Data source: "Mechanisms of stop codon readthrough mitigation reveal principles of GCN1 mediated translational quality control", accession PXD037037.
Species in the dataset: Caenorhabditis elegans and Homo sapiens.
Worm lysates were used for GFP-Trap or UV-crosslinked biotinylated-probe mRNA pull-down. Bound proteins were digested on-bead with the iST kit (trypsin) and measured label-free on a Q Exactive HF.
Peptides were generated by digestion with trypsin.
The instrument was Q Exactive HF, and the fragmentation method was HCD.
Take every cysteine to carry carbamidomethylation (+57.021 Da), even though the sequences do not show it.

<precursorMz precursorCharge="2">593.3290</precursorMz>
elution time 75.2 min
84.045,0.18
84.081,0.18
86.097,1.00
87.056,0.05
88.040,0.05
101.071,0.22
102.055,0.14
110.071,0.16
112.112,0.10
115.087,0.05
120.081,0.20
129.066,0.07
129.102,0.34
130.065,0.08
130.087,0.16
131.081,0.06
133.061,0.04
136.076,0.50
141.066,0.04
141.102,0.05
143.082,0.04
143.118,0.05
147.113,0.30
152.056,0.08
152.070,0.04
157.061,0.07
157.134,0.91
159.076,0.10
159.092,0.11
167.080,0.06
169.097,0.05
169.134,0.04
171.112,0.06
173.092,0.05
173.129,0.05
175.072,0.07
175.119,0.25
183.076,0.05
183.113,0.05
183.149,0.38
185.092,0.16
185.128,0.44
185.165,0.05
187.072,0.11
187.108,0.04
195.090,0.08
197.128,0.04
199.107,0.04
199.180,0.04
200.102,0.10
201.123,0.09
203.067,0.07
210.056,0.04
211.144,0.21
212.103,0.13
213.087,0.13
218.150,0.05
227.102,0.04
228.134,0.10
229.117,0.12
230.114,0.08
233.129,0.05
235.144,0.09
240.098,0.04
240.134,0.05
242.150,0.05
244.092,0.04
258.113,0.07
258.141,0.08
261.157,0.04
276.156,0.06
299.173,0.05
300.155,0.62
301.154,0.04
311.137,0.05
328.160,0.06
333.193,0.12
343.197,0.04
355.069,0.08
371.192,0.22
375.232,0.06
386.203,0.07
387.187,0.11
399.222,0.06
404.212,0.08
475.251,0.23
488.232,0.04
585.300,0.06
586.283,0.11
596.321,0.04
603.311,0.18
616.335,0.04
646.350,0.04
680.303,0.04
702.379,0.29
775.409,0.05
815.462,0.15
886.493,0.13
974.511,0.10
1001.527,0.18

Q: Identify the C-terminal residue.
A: Lysine [K].

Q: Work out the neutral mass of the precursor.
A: Subtract 1.00728 from the m/z and multiply the result by 2: 1184.643 Da.

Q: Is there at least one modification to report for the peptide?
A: No, nothing to report.

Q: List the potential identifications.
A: ALDALVQAQEK
Posterior probability: 0.99
Not ruled out: none

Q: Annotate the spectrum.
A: 84.045 -> imm E-H2O | 84.081 -> imm K-NH3 | 86.097 -> imm L/I | 88.040 -> imm D | 101.071 -> imm Q | 102.055 -> imm E | 129.102 -> y1-H2O | 130.087 -> y1-NH3 | 147.113 -> y1 | 157.134 -> a2 | 159.076 -> internal DA-CO | 185.128 -> b2 | 187.072 -> internal DA | 200.102 -> internal QA | 201.123 -> internal LD-CO | 228.134 -> internal VQ | 229.117 -> internal LD | 276.156 -> y2 | 299.173 -> internal VQA | 300.155 -> b3 | 328.160 -> internal QAQ | 343.197 -> a4 | 371.192 -> b4 | 386.203 -> y3-H2O | 387.187 -> y3-NH3 | 399.222 -> internal DALV | 404.212 -> y3 | 475.251 -> y4 | 585.300 -> y5-H2O | 586.283 -> y5-NH3 | 603.311 -> y5 | 702.379 -> y6 | 815.462 -> y7 | 886.493 -> y8 | 1001.527 -> y9

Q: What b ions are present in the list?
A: b2, b3 and b4.